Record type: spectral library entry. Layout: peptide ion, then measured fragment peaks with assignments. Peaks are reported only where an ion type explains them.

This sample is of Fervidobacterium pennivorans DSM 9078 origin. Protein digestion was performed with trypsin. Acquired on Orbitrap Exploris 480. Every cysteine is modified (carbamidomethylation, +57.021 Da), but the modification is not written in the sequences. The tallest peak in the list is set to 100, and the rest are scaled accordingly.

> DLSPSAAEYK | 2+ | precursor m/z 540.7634
129.102 30 y1-H2O
130.086 7 y1-NH3
136.076 15 Y immonium
147.113 13 y1
157.097 11 SP-CO internal
185.092 10 SP internal
201.123 100 a2
229.118 38 b2
238.117 3 PSA-H2O internal
256.130 5 PSA internal
272.127 3 SPS internal
310.176 14 y2
316.150 6 b3
327.166 4 PSAA internal
383.192 19 y7++
417.703 6 y8-H2O++
421.208 4 y3-H2O
439.216 5 y3
456.207 10 PSAAE internal
510.254 8 y4
581.292 9 y5
619.272 4 PSAAEY internal
650.317 3 y6-H2O
668.325 21 y6
765.377 37 y7
852.408 24 y8
Confidence in the match: 0.99

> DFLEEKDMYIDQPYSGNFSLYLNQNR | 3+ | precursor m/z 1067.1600
120.081 16 F immonium
136.075 41 Y immonium
175.118 18 y1
233.128 46 PY-CO internal
235.107 36 a2
243.135 13 LE internal
244.093 12 DQ internal
261.124 22 PY internal
263.102 43 b2
289.163 10 y2
348.154 20 PYS internal
376.185 16 b3
410.139 9 DMY internal
417.219 12 y3
505.229 12 b4
531.263 58 y4
634.276 10 b5
644.346 58 y5
762.364 9 b6
807.409 85 y6
828.385 13 y14-NH3++
836.911 27 y14++
877.392 29 b7
892.426 10 y15-NH3++
894.405 12 b14++
920.495 40 y7
1007.527 100 y8
1023.456 12 b17++
1137.550 8 y9-NH3
1154.589 42 y9
1171.497 35 b9
1268.634 23 y10
1284.572 17 b10
1308.648 10 y11-NH3
1325.656 52 y11
1395.669 11 y12-NH3
1399.604 20 b11
1412.692 63 y12
1527.672 21 b12
1575.748 19 y13
1655.804 10 y14-NH3
1672.819 50 y14
Confidence in the match: 0.99

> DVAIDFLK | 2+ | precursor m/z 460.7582
120.081 11 F immonium
129.102 13 y1-H2O
130.086 3 y1-NH3
147.113 10 y1
187.108 100 a2
215.103 17 b2
260.196 9 y2
286.139 3 b3
300.155 17 AID internal
376.187 6 IDF internal
407.266 8 y3
447.223 10 AIDF internal
522.291 9 y4
635.377 8 y5
706.413 31 y6
Confidence in the match: 0.99

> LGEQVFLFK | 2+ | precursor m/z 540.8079
120.081 100 F immonium
129.102 68 y1-H2O
130.086 29 y1-NH3
143.118 62 a2
147.113 39 y1
171.113 61 b2
277.154 71 y2-NH3
294.179 35 y2
407.266 20 y3
554.338 27 y4
653.402 21 y5
967.522 62 y8
Confidence in the match: 0.99

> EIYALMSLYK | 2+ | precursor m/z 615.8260
129.102 28 y1-H2O
130.086 14 y1-NH3
136.075 100 Y immonium
147.113 32 y1
157.133 3 AL-CO internal
185.128 3 AL internal
207.113 9 YA-CO internal
215.139 71 a2
225.123 4 b2-H2O
235.108 9 YA internal
243.134 16 b2
249.157 3 IY-CO internal
277.155 4 IY internal
292.165 3 y2-H2O
310.175 16 y2
314.151 6 LMS-H2O internal
332.162 7 LMS internal
348.189 6 IYA internal
388.186 16 b3-H2O
423.260 5 y3
459.221 9 b4-H2O
510.296 10 y4
641.333 17 y5
754.415 21 y6
825.453 23 y7
988.515 26 y8
Confidence in the match: 0.99